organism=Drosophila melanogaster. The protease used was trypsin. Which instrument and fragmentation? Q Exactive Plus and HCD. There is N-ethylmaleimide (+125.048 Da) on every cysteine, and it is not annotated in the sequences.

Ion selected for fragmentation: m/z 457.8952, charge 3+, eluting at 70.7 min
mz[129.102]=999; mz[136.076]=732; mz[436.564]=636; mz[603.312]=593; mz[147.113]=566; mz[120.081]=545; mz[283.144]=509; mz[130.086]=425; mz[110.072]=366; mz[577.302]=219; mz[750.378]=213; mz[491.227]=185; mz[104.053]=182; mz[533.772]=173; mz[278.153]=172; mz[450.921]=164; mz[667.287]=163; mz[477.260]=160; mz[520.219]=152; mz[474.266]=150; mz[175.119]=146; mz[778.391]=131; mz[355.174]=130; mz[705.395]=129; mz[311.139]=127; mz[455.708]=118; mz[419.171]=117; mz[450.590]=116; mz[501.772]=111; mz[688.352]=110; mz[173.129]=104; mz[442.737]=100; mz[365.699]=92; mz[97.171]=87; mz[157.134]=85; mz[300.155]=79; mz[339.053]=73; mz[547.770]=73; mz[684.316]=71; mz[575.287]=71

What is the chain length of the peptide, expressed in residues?
A total of 11 residues.

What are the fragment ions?
y(1) +K = 147.113; y(2) +M = 278.153; y(5) +DAI = 577.302; y(6) +K = 705.395; y(8)++ +TF = 477.260; b(3) +RM[+15.9949]D = 419.171; b(4) +T = 520.219; b(5) +F = 667.287; b(7)++ +KD = 455.708; b(8)++ +A = 491.227; b(9)++ +I = 547.770; y(1)-H2O = 129.102; y(1)-NH3 = 130.086; b(3)-CH4SO = 355.174; parent-CH4SO+++ = 436.564; internal DAI = 300.155; immonium M = 104.053; immonium F = 120.081

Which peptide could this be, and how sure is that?
RM[+15.9949]DTFKDAIMK
Match confidence: almost certain
Could also be: none

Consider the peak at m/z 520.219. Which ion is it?
m/z 520.219 is due to b(4), that is, the first 4 residues (RMDT), charge 1+.

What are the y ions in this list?
y1, y2, y5, y6 and y8.

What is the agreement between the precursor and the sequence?
m/z calculated: 457.8968. Resulting error: -3.5 ppm.